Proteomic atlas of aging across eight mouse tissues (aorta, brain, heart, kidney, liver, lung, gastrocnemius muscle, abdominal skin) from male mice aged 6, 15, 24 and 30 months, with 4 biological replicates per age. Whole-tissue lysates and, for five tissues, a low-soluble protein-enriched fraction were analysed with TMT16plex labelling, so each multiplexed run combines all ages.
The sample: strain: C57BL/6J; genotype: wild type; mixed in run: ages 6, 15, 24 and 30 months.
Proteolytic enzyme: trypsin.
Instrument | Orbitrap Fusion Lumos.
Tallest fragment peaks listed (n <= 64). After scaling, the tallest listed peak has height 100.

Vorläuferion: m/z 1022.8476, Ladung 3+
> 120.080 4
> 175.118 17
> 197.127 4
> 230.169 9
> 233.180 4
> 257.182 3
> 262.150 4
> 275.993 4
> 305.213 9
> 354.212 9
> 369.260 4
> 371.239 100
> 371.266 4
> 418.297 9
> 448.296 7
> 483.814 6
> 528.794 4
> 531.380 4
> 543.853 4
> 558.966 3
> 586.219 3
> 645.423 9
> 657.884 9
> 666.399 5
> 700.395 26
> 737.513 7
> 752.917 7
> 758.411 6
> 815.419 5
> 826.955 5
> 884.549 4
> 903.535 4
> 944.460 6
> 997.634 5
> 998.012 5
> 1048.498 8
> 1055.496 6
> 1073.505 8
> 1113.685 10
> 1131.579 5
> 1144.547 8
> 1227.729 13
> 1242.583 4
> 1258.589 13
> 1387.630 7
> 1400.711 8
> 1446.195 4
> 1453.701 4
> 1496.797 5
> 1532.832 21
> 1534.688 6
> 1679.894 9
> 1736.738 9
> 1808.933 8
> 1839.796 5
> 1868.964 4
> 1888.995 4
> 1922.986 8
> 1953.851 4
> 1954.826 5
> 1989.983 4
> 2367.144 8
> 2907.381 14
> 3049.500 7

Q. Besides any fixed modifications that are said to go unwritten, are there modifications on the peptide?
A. Yes, the following: a TMTpro tag on the N-terminus, a TMTpro tag on K1 and dioxidation on W8.

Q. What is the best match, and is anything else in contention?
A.
1. [TMTpro]-K[TMTpro]ASAFNSW[Dioxidation]FENAEEDLTDPVR (confidence 90%)

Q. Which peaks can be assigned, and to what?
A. 120.080 (immonium F); 175.118 (y1); 197.127 (int PV); 305.213 (whole tag); 354.212 (y3-NH3); 369.260 (b1^2); 371.239 (y3); 448.296 (b3^2); 483.814 (b4^2); 657.884 (b7^2); 700.395 (y6); 737.513 (b1); 758.411 (b8-NH3^2); 815.419 (y7); 944.460 (y8); 1055.496 (y9-H2O); 1073.505 (y9); 1113.685 (b5); 1144.547 (y10); 1227.729 (b6); 1258.589 (y11); 1387.630 (y12); 1532.832 (b8); 1534.688 (y13); 1679.894 (b9); 1808.933 (b10); 1839.796 (y15); 1922.986 (b11); 1953.851 (y16); 2367.144 (b15)

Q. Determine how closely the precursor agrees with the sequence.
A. The calculated value is m/z 1022.8482, and the resulting error is -0.6 ppm.

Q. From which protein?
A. Spectrin alpha chain, non-erythrocytic 1 (Sptan1, P16546), residues 2099 to 2119.